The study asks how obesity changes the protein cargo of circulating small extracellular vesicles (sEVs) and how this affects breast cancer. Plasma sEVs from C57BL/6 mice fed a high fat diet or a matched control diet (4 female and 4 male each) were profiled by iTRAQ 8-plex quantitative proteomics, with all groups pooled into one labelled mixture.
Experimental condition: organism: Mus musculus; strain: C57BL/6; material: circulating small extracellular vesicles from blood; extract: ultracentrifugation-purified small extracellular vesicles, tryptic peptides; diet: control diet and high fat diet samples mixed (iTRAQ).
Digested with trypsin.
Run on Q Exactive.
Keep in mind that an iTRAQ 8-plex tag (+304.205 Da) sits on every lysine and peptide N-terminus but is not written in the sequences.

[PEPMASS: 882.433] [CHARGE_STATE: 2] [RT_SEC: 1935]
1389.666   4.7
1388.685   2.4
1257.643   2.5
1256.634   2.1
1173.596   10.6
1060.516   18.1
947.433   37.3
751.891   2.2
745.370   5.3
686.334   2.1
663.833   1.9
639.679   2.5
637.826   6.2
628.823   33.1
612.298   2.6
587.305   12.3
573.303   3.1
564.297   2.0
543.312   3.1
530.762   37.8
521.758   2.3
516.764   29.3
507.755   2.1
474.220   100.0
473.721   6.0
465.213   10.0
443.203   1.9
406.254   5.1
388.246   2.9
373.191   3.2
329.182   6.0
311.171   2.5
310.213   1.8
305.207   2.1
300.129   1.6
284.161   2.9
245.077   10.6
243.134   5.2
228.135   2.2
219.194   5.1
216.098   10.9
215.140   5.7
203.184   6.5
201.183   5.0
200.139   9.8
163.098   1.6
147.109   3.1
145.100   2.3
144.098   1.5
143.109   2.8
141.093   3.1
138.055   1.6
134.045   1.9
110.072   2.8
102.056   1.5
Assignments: 134.05 y1 | 406.25 b1 | 543.31 b2 | 745.37 b4 | 947.43 b6 | 474.22 b6²⁺ | 1060.52 b7 | 530.76 b7²⁺ | 1173.60 b8 | 587.31 b8²⁺ | 637.83 b9²⁺ | 1388.69 b10 | 245.08 y2-H2O | 686.33 y6-H2O | 465.21 b6-H2O²⁺ | 521.76 b7-H2O²⁺ | 1256.63 b9-H2O | 628.82 b9-H2O²⁺ | 215.14 int. LT | 216.10 int. TN | 243.13 int. IE | 311.17 int. LTN-H2O | 329.18 int. LTN | 102.06 Imm-E | 110.07 Imm-H | 1257.64 b9-H2O M+1
Call: THSDSDILTNIED
Match probability: 99%
Mods: only the fixed ones; Molecular formula: C66[13C]7H118N19[15N]O30; Bond coverage: 9 of 12; Neutral mass: 1762.851 Da; Cleavage: one end was not made by the enzyme; Stretches of unproven order: S3-D4, S5-D6, I11-E12